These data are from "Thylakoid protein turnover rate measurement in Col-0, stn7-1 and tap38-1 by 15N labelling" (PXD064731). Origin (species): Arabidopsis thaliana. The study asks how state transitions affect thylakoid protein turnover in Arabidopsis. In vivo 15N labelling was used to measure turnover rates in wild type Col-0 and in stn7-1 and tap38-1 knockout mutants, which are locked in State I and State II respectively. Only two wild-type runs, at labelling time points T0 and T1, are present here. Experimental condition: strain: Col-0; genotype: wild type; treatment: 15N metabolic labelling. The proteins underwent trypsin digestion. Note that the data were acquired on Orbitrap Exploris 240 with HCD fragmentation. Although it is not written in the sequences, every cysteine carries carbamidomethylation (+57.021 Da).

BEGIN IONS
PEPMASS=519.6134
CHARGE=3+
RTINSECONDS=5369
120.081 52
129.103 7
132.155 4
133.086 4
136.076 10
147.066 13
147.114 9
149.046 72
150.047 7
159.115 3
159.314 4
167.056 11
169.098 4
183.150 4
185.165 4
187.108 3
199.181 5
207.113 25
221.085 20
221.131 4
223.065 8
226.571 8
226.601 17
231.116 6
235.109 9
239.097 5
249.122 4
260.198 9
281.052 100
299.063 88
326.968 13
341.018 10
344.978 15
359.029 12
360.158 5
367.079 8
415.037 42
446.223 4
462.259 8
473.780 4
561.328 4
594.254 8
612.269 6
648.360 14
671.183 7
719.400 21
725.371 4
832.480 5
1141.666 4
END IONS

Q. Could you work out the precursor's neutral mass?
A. Neutral mass = 3 × (m/z − 1.00728) = 1555.818 Da.

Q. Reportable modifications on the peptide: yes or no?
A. Negative.

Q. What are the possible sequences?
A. SFFTEIIASVSDIK
Est. probability: 99%
Competing matches: nothing close

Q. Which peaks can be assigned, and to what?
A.
mz,ion
120.08,Imm-F
129.10,y1-H2O+
147.11,y1+
207.11,a2+
235.11,b2+
260.20,y2+
462.26,y4+
561.33,y5+
594.25,b5-H2O+
612.27,b5+
648.36,y6+
719.40,y7+
832.48,y8+

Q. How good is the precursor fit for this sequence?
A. We calculate m/z 519.6117, so the error is +3.2 ppm.

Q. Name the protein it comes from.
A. Serine/threonine protein phosphatase 2A 55 kDa regulatory subunit B alpha isoform (PP2AB1, Q38821), residues 336 to 349 (shared; other genes: 3).